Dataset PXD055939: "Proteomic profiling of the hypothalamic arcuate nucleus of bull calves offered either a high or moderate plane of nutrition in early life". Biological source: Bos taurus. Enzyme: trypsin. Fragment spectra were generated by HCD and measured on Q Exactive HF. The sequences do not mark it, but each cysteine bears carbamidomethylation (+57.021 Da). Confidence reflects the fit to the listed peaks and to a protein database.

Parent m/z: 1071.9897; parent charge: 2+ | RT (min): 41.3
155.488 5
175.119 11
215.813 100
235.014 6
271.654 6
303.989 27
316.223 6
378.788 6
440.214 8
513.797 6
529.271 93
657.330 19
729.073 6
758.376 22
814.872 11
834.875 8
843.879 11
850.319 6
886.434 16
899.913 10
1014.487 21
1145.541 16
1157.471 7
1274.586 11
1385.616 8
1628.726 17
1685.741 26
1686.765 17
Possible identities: {"ADGTLGPEQEMQQTQPQER": 0.99}
Mods: none; Molecular formula: C86H139N27O35S; Theoretical neutral mass: 2141.9648 Da; Matched intensity: 59%; Bond coverage: 11 of 18; Source protein: TP53-binding protein 1 (TP53BP1, E1BDS6); Protein's organism: Bos taurus; Precursor neutral mass: 2141.965 Da; Stretches of unproven order: A1-T4, P7-Q9, P16-E18
Ions assigned: 529.271 = y4, 1685.741 = y14, 758.376 = y6, 1014.487 = y8, 657.330 = y5, 1628.726 = y13, 886.434 = y7, 1145.541 = y9, 175.119 = y1, 814.872 = y13^2, 1274.586 = y10, 899.913 = y15^2, 834.875 = y14-NH3^2, 1385.616 = b13, 440.214 = b5-H2O